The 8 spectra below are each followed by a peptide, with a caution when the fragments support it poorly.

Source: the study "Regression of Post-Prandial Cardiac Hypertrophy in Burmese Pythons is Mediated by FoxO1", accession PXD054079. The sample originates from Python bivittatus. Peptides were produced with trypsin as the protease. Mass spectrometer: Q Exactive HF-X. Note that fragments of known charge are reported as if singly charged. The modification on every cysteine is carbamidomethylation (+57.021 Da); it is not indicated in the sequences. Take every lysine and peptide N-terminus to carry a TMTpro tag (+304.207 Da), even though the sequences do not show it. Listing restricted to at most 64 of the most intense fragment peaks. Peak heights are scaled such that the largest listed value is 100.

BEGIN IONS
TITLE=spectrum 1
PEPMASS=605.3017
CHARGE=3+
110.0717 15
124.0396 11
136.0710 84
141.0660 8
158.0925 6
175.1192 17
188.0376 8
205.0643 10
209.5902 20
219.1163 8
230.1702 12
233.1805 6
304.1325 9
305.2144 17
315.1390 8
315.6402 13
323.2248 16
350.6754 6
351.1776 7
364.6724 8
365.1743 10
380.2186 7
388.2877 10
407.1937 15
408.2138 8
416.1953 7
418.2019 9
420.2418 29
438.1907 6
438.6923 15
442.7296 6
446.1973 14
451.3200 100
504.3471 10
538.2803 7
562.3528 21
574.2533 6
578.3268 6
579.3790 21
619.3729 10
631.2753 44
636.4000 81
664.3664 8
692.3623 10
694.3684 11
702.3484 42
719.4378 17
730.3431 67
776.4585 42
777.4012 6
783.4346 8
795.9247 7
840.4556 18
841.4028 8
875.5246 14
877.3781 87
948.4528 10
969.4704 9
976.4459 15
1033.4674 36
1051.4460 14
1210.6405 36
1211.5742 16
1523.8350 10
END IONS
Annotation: no ion series assigned
Candidate sequences: none found

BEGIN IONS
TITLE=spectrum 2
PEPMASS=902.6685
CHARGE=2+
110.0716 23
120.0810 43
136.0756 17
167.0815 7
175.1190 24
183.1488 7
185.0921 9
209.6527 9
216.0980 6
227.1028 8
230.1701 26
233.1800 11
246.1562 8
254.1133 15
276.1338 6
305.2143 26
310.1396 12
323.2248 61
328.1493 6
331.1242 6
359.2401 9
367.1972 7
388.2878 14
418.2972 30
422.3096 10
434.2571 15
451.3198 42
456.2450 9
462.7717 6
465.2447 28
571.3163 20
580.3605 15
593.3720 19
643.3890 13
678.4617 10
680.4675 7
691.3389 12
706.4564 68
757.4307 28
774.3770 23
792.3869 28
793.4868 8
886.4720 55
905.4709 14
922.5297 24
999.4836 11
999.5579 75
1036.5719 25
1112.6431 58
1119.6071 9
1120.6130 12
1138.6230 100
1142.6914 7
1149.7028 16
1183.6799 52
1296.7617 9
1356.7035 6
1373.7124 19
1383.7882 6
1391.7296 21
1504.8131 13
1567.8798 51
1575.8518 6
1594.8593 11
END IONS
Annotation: no ion series assigned
Candidate sequences: unknown

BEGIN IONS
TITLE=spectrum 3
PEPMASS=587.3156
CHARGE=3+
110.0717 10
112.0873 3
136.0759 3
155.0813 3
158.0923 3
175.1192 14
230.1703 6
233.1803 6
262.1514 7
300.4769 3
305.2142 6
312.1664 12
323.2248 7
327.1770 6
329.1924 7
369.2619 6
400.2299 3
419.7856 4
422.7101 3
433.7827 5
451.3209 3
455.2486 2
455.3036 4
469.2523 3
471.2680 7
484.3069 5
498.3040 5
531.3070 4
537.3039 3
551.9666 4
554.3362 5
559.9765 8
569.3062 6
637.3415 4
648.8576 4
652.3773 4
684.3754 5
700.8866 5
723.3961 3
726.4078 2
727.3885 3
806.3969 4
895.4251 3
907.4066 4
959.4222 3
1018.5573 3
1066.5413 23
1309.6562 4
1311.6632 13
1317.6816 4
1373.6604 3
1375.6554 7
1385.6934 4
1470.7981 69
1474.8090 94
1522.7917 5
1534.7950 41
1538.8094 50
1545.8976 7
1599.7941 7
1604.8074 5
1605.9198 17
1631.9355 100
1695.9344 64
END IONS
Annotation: y1 +R = 175.1192, y3 +PG = 329.1924, y4 +A = 400.2299, y5 +A = 471.2680, b1^2 +K = 369.2619, b2^2 +E = 433.7827, b3^2 +E = 498.3040, y1-NH3 = 158.0923, y3-NH3 = 312.1664, y9-CH4SO = 959.4222, R-NH3 immonium = 112.0873, cleaved tag = 305.2142
Candidate sequences:
#1 KEEM(ox)M(ox)AAPGR	fairly high, 90%

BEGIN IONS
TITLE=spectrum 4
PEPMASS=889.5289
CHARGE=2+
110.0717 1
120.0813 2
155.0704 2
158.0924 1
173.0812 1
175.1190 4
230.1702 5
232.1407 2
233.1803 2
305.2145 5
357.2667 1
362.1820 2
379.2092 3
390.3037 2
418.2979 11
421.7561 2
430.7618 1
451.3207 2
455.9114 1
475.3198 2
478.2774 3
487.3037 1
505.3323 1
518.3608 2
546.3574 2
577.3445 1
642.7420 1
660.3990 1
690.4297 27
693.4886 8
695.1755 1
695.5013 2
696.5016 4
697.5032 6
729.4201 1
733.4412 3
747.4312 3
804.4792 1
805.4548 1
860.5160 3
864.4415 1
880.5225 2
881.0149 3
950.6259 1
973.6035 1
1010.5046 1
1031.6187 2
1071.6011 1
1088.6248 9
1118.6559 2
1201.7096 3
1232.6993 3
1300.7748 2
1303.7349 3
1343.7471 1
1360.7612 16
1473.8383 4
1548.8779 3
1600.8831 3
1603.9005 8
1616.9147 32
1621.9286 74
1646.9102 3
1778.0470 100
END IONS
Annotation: no ion series assigned
Candidate sequences: unidentified

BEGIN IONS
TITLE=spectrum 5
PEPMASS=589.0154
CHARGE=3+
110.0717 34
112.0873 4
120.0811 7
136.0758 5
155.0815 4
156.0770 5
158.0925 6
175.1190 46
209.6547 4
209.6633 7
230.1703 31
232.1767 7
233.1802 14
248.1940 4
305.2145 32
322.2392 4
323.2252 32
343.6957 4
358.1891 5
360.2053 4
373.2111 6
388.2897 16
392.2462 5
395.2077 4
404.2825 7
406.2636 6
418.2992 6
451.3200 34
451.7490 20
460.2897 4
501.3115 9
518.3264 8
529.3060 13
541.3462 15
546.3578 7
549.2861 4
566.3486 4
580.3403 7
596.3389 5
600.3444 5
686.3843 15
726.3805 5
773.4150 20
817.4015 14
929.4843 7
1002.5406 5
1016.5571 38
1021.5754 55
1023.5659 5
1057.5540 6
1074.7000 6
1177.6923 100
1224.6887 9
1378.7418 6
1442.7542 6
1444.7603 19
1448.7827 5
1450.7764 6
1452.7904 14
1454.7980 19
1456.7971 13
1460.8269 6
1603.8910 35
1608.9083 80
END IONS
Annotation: no ion series assigned
Candidate sequences: none found

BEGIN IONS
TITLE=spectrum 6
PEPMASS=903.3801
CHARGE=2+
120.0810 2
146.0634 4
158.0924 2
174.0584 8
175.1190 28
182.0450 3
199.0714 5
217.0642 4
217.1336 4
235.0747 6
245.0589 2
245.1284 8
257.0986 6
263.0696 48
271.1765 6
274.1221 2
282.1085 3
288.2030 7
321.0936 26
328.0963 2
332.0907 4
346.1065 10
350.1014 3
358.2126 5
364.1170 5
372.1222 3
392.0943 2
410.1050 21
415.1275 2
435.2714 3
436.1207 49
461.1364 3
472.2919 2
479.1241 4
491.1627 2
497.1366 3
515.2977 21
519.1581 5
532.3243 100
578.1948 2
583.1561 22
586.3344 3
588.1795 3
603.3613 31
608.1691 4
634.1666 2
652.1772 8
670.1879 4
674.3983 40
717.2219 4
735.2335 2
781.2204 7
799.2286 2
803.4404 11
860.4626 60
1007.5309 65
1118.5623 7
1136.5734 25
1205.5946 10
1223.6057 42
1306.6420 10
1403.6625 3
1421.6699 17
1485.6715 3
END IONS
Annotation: no ion series assigned
Candidate sequences: unassigned

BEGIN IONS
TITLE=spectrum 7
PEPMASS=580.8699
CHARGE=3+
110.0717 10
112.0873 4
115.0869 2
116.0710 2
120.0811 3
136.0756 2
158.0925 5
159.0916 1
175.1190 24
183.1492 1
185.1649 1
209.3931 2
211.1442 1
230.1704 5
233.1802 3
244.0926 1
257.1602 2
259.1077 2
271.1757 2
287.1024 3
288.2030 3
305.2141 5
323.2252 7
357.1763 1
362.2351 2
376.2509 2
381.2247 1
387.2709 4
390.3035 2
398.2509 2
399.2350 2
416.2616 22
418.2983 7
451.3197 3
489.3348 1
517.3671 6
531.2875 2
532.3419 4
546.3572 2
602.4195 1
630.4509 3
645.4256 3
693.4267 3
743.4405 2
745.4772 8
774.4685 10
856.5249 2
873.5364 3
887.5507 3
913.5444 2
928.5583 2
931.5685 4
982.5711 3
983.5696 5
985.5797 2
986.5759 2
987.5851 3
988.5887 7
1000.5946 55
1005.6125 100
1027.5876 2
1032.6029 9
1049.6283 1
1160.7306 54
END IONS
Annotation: no ion series assigned
Candidate sequences: unassigned

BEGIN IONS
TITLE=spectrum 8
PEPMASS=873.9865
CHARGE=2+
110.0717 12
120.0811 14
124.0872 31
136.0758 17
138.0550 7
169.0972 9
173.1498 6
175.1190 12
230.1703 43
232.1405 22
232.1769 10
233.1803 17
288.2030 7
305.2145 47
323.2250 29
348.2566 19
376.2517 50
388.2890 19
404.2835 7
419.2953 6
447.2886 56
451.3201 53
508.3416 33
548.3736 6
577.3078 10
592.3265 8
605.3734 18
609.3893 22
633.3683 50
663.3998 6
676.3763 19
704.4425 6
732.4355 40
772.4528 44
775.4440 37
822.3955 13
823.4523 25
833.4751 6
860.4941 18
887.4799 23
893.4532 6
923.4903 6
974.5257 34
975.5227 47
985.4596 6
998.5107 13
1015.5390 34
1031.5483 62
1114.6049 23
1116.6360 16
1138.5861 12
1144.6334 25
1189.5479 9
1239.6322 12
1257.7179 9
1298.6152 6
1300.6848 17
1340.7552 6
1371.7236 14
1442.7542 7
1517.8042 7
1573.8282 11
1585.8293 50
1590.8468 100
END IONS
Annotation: no ion series assigned
Candidate sequences: no confident match